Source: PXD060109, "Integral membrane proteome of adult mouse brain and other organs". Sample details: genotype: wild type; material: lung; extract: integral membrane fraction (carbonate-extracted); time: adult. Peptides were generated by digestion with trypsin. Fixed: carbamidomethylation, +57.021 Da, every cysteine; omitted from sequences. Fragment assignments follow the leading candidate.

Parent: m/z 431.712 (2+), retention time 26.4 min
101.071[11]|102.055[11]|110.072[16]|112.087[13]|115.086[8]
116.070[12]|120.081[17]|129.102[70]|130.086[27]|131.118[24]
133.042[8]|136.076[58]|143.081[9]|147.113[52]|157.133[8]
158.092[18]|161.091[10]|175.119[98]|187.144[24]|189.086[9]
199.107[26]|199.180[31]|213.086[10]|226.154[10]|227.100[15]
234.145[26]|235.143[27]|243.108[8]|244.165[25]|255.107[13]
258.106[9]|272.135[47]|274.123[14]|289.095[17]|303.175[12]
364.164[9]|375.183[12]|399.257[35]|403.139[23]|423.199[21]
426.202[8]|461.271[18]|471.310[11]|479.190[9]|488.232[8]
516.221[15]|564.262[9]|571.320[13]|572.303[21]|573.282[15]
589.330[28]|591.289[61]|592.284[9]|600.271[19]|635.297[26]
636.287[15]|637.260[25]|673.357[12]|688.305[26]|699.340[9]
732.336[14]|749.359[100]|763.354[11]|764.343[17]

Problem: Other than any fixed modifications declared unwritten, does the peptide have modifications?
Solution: Nope.

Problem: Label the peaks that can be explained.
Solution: 175.119 y1 +R, 591.289 y5, 272.135 b2 +RD, 573.282 b5 +PGF, 688.305 b6 +D, 158.092 y1-17, 255.107 b2-17, 423.199 precursor-17(2+), 112.087 immonium R-17, 120.081 immonium F

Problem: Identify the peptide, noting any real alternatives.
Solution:
- RDPGFDR (95%)
Looks chimeric with: ICQNLSK (2+, m/z 431.73): 147.113 y1, 234.145 y2, 274.123 b2, 461.271 y4, 516.221 b4, 589.330 y5, 749.359 y6